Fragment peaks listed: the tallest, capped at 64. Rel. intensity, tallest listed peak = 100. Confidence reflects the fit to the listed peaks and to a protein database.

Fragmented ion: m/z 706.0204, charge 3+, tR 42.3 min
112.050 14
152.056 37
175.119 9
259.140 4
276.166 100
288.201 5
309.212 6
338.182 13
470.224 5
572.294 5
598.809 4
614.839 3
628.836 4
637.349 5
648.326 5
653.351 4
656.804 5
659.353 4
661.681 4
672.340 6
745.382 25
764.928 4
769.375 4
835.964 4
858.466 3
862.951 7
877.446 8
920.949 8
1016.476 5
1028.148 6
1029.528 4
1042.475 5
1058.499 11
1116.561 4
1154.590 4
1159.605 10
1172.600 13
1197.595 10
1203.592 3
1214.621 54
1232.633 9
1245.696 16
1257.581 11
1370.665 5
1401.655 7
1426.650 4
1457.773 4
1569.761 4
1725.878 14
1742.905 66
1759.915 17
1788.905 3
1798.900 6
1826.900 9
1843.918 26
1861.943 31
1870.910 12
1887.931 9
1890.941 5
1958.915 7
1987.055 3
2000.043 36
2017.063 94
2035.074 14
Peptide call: [TMTpro]-RRS[Phospho]ESSGNLPSVADTR - medium; else [TMTpro]-RRSES[Phospho]SGNLPSVADTR - very low
Species: Mus musculus; Precursor neutral mass: 2115.039 Da
Peak annotations, taking the likeliest candidate: y1 at 175.12, y2-NH3 at 259.14, y2 at 276.17, b2(2+) at 309.21, internal PSVAD at 470.22, b9-H3PO4(2+) at 637.35, y6 at 648.33, y7 at 745.38, b11-H2O(2+) at 769.38, y8 at 858.47, b14(2+) at 920.95, y10 at 1029.53, y11 at 1116.56, y12 at 1203.59, y14-H3PO4 at 1401.66, b11-H3PO4 at 1457.77, b14-H3PO4 at 1742.91

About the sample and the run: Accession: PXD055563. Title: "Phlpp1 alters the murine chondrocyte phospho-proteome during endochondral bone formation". Sample origin: Mus musculus. Conditions of this sample: material: chondrocytes; extract: phosphopeptide enriched (Fe-NTA); fraction: 01. The proteins had been digested by trypsin. Source instrument: Orbitrap Fusion Lumos.